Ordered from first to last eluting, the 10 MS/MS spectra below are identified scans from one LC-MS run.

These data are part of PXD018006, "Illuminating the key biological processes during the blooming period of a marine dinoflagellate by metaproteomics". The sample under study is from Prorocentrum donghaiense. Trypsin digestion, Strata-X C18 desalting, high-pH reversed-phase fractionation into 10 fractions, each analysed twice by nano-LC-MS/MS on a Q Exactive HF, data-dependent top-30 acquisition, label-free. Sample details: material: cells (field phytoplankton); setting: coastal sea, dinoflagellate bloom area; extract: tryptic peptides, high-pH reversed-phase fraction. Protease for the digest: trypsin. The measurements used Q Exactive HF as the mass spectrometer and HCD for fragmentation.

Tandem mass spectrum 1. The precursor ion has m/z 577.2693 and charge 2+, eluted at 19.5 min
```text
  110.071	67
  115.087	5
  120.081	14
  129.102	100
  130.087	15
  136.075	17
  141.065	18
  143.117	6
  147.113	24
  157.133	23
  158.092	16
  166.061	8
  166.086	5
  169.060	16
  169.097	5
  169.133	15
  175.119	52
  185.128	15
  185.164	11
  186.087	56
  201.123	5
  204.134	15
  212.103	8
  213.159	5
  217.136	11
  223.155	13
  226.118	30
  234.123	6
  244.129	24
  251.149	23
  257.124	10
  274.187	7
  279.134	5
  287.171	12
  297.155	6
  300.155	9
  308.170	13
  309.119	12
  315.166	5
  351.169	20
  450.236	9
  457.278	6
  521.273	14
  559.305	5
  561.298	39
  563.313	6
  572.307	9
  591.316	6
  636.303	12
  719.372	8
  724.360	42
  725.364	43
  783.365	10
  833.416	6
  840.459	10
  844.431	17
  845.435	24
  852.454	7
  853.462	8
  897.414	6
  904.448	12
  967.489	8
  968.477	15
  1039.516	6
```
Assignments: 120.081 (F immonium), 129.102 (y1-H2O+), 130.087 (y1-NH3+), 147.113 (y1+), 158.092 (a2+), 169.060 (b2-NH3+), 186.087 (b2+), 204.134 (y2+), 257.124 (b3+), 287.171 (y3-CH4SO+), 351.169 (y3+), 450.236 (y4+), 457.278 (y5-CH4SO+), 521.273 (y5+), 636.303 (y6+), 719.372 (y7-CH4SO+), 783.365 (y7+), 833.416 (y8-CH4SO+), 897.414 (y8+), 904.448 (y9-CH4SO+)
Proposed peptides:
#1 ANANFDAVM[Oxidation]GK (99%)
Mods: oxidation on M9
Mass error: +0.6 ppm
Bond coverage: 9 of 10
Protein: fructose-bisphosphate aldolase (PCOR1329_LOCUS12033, A0ABN9QKV9)

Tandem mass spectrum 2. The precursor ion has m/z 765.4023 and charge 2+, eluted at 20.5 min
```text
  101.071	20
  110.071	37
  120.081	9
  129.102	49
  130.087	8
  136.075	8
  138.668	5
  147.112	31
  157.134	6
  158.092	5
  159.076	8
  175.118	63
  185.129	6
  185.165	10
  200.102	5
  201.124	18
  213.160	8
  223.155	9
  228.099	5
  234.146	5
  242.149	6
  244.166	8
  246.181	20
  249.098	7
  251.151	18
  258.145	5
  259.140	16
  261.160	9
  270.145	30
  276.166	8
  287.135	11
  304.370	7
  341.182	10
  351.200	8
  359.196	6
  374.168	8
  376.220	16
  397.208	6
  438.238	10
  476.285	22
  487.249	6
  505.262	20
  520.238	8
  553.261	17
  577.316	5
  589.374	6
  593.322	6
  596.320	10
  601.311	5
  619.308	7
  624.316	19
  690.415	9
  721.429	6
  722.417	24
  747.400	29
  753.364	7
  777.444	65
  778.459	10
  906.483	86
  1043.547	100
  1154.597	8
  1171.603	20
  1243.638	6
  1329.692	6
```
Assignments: 101.071 (Q immonium), 110.071 (H immonium), 158.092 (y1-NH3+), 159.076 (internal-SA), 175.118 (y1+), 200.102 (internal-AQ), 201.124 (b2+), 259.140 (y2-NH3+), 270.145 (b3-H2O+), 276.166 (y2+), 287.135 (internal-SAQ), 341.182 (b4-H2O+), 359.196 (b4+), 374.168 (internal-SSAQ), 476.285 (y4+), 487.249 (b5+), 589.374 (y5+), 619.308 (b12-NH3++), 624.316 (b6+), 690.415 (y6+), 753.364 (b7+), 777.444 (y7+), 906.483 (y8+), 1043.547 (y9+), 1154.597 (y10-NH3+), 1171.603 (y10+), 1329.692 (y12+)
Proposed peptides:
#1 LSSAQHESTLSLTR (99%)
Mods: none
Mass error: +3.6 ppm
Bond coverage: 10 of 13
Protein: EGF-like domain-containing protein (PCOR1329_LOCUS46354, A0ABN9U983)

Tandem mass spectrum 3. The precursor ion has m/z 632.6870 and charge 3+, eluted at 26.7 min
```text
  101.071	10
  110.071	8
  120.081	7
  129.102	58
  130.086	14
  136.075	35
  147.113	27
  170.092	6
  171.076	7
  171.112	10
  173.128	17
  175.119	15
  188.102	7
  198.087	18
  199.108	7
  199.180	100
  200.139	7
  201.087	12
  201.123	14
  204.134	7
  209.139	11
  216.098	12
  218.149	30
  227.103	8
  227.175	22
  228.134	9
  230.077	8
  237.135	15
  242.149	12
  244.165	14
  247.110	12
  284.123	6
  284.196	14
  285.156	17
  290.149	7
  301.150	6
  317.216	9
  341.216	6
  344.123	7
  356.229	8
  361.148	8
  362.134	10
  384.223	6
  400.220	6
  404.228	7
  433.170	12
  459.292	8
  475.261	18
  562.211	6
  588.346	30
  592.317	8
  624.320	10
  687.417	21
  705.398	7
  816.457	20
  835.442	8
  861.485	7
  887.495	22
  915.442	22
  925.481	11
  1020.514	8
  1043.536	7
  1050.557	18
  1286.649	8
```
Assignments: 129.102 (y1-H2O+), 130.086 (y1-NH3+), 147.113 (y1+), 199.180 (a2+), 200.139 (y2-H2O+), 201.123 (y2-NH3+), 218.149 (y2+), 227.175 (b2+), 228.134 (internal-GAV), 242.149 (internal-IGA), 284.196 (b3+), 285.156 (internal-GAVG), 301.150 (internal-GVSG), 317.216 (y3+), 341.216 (internal-IGAV), 459.292 (y5+), 588.346 (b13-H2O++), 835.442 (y18++), 915.442 (y9+), 1043.536 (y10+), 1286.649 (y13+)
Proposed peptides:
#1 IIGAVGVSGVKPDEDAAVAK (90%)
Mods: none
Mass error: +1.5 ppm
Bond coverage: 9 of 19
Protein: Heme-binding protein (PCOR1329_LOCUS85082, A0ABN9YE55)

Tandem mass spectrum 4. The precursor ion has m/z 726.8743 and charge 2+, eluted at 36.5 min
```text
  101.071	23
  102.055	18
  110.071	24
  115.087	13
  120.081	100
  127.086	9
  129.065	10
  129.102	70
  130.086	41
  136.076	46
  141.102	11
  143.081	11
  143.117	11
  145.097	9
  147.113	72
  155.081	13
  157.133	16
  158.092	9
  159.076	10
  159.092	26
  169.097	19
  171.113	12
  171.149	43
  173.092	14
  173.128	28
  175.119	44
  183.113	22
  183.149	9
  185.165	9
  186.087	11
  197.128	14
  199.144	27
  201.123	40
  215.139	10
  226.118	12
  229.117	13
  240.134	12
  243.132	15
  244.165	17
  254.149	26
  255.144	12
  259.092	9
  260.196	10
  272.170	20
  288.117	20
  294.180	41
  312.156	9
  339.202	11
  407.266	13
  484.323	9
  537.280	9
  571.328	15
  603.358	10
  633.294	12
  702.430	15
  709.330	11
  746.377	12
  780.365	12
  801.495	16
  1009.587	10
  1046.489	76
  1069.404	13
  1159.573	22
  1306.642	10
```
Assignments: 102.055 (E immonium), 120.081 (F immonium), 129.102 (y1-H2O+), 130.086 (y1-NH3+), 147.113 (y1+), 294.180 (y2+), 407.266 (y3+), 633.294 (b5+), 746.377 (b6+), 1046.489 (b9+), 1159.573 (b10+), 1306.642 (b11+)
Proposed peptides:
#1 ARFEEINADLFK (90%)
Mods: none
Mass error: -4.7 ppm
Bond coverage: 5 of 11

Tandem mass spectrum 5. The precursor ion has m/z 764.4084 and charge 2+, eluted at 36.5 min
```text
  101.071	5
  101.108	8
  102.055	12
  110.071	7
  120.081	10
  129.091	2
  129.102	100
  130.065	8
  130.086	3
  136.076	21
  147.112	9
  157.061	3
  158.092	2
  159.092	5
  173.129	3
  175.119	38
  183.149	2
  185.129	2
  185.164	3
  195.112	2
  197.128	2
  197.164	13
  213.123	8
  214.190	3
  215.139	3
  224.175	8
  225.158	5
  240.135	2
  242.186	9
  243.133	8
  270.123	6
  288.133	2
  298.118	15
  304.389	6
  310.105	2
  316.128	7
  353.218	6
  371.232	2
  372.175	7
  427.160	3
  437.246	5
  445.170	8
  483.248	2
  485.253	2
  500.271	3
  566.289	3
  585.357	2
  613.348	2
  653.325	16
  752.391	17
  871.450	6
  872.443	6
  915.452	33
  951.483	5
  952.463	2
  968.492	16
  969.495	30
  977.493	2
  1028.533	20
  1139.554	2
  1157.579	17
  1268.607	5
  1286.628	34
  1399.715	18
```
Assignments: 101.108 (a1+), 102.055 (E immonium), 136.076 (Y immonium), 158.092 (y1-NH3+), 175.119 (y1+), 214.190 (a2+), 215.139 (internal-LE-CO), 224.175 (b2-H2O+), 225.158 (b2-NH3+), 242.186 (b2+), 243.133 (internal-LE), 353.218 (b3-H2O+), 371.232 (b3+), 372.175 (internal-LEE), 483.248 (b4-NH3+), 500.271 (b4+), 566.289 (y4+), 585.357 (a5+), 613.348 (b5+), 653.325 (y5+), 752.391 (y6+), 915.452 (y7+), 1028.533 (y8+), 1139.554 (y9-H2O+), 1157.579 (y9+), 1268.607 (y10-H2O+), 1286.628 (y10+), 1399.715 (y11+)
Proposed peptides:
#1 KLEELYVSYLDR (99%)
Mods: none
Mass error: +2.7 ppm
Bond coverage: 9 of 11
Protein: Calcineurin-like phosphoesterase domain-containing protein (PCOR1329_LOCUS47967, A0ABN9UFD0)

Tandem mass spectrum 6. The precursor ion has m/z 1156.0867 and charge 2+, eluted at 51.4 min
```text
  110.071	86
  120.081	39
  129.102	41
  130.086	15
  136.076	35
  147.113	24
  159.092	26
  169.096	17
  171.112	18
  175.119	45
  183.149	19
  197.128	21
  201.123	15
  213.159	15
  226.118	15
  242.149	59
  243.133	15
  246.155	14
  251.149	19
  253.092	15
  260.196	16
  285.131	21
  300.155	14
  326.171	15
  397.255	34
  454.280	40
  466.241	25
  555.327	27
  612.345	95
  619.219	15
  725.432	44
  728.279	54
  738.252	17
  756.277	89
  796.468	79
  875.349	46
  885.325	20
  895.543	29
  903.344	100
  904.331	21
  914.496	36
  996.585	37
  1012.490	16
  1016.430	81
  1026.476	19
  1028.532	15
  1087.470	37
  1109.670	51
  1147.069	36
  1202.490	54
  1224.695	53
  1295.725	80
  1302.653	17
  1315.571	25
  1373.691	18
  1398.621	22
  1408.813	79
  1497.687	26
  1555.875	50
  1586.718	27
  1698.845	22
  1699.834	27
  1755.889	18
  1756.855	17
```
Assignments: 110.071 (H immonium), 120.081 (F immonium), 129.102 (y1-H2O+), 130.086 (y1-NH3+), 147.113 (y1+), 171.112 (internal-VA), 201.123 (internal-TV), 242.149 (internal-ALG), 251.149 (internal-HL), 253.092 (internal-DH), 260.196 (y2+), 300.155 (internal-LAD), 397.255 (y3+), 454.280 (y4+), 555.327 (y5+), 612.345 (y6+), 619.219 (b6+), 725.432 (y7+), 728.279 (a7+), 756.277 (b7+), 796.468 (y8+), 875.349 (a8+), 885.325 (b8-H2O+), 895.543 (y9+), 903.344 (b8+), 996.585 (y10+), 1016.430 (b9+), 1026.476 (b20++), 1087.470 (b10+), 1109.670 (y11+), 1147.069 (precursor-H2O++), 1202.490 (b11+), 1224.695 (y12+), 1295.725 (y13+), 1315.571 (b12+), 1398.621 (b13-H2O+), 1408.813 (y14+), 1497.687 (b14-H2O+), 1555.875 (y15+), 1586.718 (b15+), 1699.834 (b16+), 1756.855 (b17+)
Proposed peptides:
#1 SGETEDHFLADLTVALGTGHLK (99%)
Mods: none
Mass error: +4.2 ppm
Bond coverage: 16 of 21
Protein: phosphopyruvate hydratase (PCOR1329_LOCUS19558, A0ABN9RDG4)

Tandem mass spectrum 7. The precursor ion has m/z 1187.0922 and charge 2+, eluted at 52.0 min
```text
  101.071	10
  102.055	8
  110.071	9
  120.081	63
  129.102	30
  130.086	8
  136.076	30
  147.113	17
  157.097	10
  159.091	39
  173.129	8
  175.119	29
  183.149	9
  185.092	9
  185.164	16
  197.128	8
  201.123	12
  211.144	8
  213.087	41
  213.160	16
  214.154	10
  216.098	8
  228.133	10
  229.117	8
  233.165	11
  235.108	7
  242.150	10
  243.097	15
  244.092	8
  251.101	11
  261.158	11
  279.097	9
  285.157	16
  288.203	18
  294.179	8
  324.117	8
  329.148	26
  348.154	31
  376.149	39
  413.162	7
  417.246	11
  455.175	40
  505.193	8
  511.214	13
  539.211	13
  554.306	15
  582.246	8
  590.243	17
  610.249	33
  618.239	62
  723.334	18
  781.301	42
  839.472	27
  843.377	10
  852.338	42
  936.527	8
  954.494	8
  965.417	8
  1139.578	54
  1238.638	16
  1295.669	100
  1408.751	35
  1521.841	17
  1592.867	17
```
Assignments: 101.071 (Q immonium), 102.055 (E immonium), 110.071 (H immonium), 129.102 (internal-GV-CO), 136.076 (Y immonium), 157.097 (internal-GV), 175.119 (y1+), 185.092 (internal-PD-CO), 213.087 (internal-PD), 216.098 (internal-QD-CO), 235.108 (internal-YA), 243.097 (b2+), 244.092 (internal-QD), 251.101 (internal-DY-CO), 279.097 (internal-DY), 285.157 (internal-VGQ), 288.203 (y2+), 376.149 (internal-PDY), 417.246 (y3+), 455.175 (b4+), 505.193 (internal-EPDY), 539.211 (internal-PDYY), 554.306 (y4+), 590.243 (a5+), 610.249 (internal-PDYYA), 618.239 (b5+), 723.334 (internal-PDYYAL), 781.301 (b6+), 839.472 (y7+), 852.338 (b7+), 954.494 (y8+), 965.417 (b8+), 1139.578 (y10+), 1238.638 (y11+), 1295.669 (y12+), 1408.751 (y13+), 1521.841 (y14+), 1592.867 (y15+)
Proposed peptides:
#1 [Acetyl]-AEPDYYALIGVGQDATLHEIR (99%)
Mods: acetylation on the N-terminus
Mass error: +2.1 ppm
Bond coverage: 15 of 20
Protein: J domain-containing protein (PCOR1329_LOCUS41346, A0ABN9TRN4)

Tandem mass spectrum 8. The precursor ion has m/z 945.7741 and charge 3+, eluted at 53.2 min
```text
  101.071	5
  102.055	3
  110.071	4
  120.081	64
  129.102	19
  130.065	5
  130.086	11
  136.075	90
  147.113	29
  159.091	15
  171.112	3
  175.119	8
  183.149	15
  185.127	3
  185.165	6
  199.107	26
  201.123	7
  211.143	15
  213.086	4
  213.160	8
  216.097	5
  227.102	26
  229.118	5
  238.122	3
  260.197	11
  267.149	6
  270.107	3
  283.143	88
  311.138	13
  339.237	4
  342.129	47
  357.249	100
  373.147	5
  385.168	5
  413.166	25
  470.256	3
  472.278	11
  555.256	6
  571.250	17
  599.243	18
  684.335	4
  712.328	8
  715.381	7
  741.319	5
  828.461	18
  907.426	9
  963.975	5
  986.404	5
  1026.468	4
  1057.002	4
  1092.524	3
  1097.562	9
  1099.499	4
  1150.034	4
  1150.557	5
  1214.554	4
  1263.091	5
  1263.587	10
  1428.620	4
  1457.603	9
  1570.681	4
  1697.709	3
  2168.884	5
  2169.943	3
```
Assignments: 101.071 (Q immonium), 102.055 (E immonium), 120.081 (F immonium), 129.102 (y1-H2O+), 130.086 (y1-NH3+), 136.075 (Y immonium), 147.113 (y1+), 159.091 (W immonium), 171.112 (internal-IG), 183.149 (internal-PL-CO), 199.107 (internal-PE-CO), 201.123 (internal-DL-CO), 211.143 (internal-PL), 213.086 (internal-DP), 227.102 (internal-PE), 229.118 (internal-DL), 260.197 (y2+), 270.107 (internal-PGD), 283.143 (a2+), 311.138 (b2+), 339.237 (y3-H2O+), 342.129 (internal-PED), 357.249 (y3+), 373.147 (internal-DAW), 413.166 (internal-PEDA), 472.278 (y4+), 599.243 (internal-PEDAW), 712.328 (internal-PEDAWI), 715.381 (y6+), 828.461 (y7+), 907.426 (y16++), 963.975 (y17++), 1057.002 (y18++), 1092.524 (y19++), 1097.562 (y10+), 1150.034 (y20++), 1214.554 (y21++), 1263.091 (y22++), 1263.587 (y22++ isotope)
Proposed peptides:
#1 YFPEDAWIGQMDREPGDLGWDPLK (99%)
Mods: none
Mass error: -0.2 ppm
Bond coverage: 14 of 23
Protein: Light-harvesting complex protein (PCOR1329_LOCUS16456, A0ABN9R2M1)

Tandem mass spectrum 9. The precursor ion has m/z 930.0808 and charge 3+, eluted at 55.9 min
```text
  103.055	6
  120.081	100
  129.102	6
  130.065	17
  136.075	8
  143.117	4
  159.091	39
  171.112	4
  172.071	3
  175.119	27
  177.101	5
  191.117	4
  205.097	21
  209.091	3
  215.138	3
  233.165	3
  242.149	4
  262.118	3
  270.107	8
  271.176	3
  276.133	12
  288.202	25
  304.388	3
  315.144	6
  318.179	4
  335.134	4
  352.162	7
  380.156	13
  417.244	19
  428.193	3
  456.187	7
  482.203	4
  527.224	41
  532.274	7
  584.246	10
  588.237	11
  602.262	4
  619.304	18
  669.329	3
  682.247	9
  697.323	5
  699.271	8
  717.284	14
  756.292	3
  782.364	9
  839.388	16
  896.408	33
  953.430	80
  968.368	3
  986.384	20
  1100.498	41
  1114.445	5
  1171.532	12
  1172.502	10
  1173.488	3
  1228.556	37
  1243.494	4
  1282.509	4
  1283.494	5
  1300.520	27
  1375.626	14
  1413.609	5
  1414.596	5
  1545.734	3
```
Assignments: 120.081 (F immonium), 136.075 (Y immonium), 143.117 (internal-GL-CO), 159.091 (W immonium), 171.112 (internal-GL), 172.071 (internal-GN), 175.119 (y1+), 177.101 (internal-FG-CO), 205.097 (internal-FG), 209.091 (b2-H2O+), 242.149 (internal-AGL), 262.118 (internal-NF), 270.107 (internal-GDP), 271.176 (y2-NH3+), 276.133 (internal-FGA), 288.202 (y2+), 315.144 (internal-WAG), 318.179 (internal-GLF), 335.134 (internal-GGGY), 380.156 (b4-H2O+), 417.244 (y3+), 456.187 (internal-PGDW), 527.224 (b5-H2O+), 532.274 (y4+), 584.246 (b6-H2O+), 588.237 (internal-PGNFGD), 602.262 (b6+), 619.304 (y5+), 699.271 (b7-H2O+), 717.284 (b7+), 782.364 (y6+), 839.388 (y7+), 896.408 (y8+), 953.430 (y9+), 968.368 (b10-H2O+), 986.384 (b10+), 1100.498 (y10+), 1171.532 (y11+), 1228.556 (y12+), 1243.494 (b12+), 1282.509 (b13-H2O+), 1283.494 (b13-NH3+), 1300.520 (b13+), 1375.626 (y13+), 1413.609 (b14+), 1545.734 (y15+)
Proposed peptides:
#1 EPGNFGDPGDWAGLFGAFGGGYSDEIR (99%)
Mods: none
Mass error: +0.2 ppm
Bond coverage: 18 of 26

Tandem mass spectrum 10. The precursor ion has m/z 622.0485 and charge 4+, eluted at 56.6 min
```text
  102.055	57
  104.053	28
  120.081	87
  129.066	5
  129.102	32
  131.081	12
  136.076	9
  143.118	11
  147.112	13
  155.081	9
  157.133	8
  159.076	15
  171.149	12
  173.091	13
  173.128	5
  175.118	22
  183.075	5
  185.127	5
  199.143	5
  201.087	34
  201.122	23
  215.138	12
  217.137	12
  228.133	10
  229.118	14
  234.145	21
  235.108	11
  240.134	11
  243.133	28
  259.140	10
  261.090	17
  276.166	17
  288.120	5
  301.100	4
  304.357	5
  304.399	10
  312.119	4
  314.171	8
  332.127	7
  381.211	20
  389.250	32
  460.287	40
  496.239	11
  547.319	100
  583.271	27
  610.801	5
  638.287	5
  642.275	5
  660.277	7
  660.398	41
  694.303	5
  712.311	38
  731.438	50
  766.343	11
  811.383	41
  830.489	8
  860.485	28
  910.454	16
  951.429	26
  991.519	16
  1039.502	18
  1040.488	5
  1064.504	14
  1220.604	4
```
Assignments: 102.055 (a1+), 104.053 (M immonium), 120.081 (F immonium), 131.081 (internal-AS-CO), 157.133 (internal-AL-CO), 159.076 (internal-AS), 173.091 (internal-EA-CO), 173.128 (internal-LS-CO), 175.118 (y1+), 183.075 (internal-EA-H2O), 185.127 (internal-AL), 201.087 (internal-EA), 201.122 (internal-LS), 215.138 (internal-LT), 235.108 (internal-FS), 240.134 (b2-H2O+), 243.133 (internal-EL), 259.140 (y2-NH3+), 261.090 (internal-ME), 276.166 (y2+), 288.120 (internal-EAS), 314.171 (internal-AEL), 332.127 (internal-MEA), 389.250 (y3+), 460.287 (y4+), 547.319 (y5+), 642.275 (b6-H2O+), 660.277 (b6+), 660.398 (y6+), 731.438 (y7+), 860.485 (y8+), 991.519 (y9+)
Proposed peptides:
#1 EKEASDFSSAEAELMEALSALTR (90%)
Mods: none
Mass error: -1.6 ppm
Bond coverage: 10 of 22
Protein: Uncharacterized protein (PCOR1329_LOCUS51242, A0ABN9USC6)